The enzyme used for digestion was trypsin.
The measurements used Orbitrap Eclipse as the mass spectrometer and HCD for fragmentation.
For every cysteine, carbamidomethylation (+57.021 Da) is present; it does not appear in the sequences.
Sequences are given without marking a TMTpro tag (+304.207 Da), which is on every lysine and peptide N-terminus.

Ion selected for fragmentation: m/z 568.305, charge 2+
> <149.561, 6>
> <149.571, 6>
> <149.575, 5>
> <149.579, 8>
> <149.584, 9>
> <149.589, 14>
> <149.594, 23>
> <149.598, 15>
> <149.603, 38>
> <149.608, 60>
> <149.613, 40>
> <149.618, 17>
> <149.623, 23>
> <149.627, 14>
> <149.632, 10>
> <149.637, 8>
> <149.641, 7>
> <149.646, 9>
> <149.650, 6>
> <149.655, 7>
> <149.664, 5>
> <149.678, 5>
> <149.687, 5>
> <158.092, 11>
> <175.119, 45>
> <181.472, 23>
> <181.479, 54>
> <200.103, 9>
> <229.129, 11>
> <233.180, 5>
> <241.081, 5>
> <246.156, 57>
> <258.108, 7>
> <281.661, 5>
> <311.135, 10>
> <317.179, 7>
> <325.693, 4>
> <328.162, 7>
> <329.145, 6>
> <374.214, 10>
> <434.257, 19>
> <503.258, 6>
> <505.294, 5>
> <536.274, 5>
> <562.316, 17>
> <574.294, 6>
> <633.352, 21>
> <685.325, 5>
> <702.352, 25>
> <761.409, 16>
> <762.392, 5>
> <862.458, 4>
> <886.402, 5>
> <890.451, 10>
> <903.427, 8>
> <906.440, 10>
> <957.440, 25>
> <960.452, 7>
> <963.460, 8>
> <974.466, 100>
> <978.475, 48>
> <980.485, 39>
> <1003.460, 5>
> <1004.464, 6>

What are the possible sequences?
EAGAEAGAR
Match confidence: fairly confident
Competing matches: EQAEAQR (doubtful)
More than one sequence is compatible with the scan.

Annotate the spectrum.
ion	m/z
y(1)-NH3	158.092
y(1)	175.119
int(AGA)	200.103
y(2)-NH3	229.129
y(2)	246.156
int(GAE)	258.108
int(AGAE)	329.145
y(4)	374.214
b(1)	434.257
y(5)	503.258
b(2)	505.294
b(3)	562.316
y(6)	574.294
b(4)	633.352
y(8)-NH3	685.325
y(8)	702.352
b(5)	762.392
a(7)	862.458
b(7)	890.451

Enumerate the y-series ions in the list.
y1, y2, y4, y5, y6 and y8.

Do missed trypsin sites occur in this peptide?
Zero.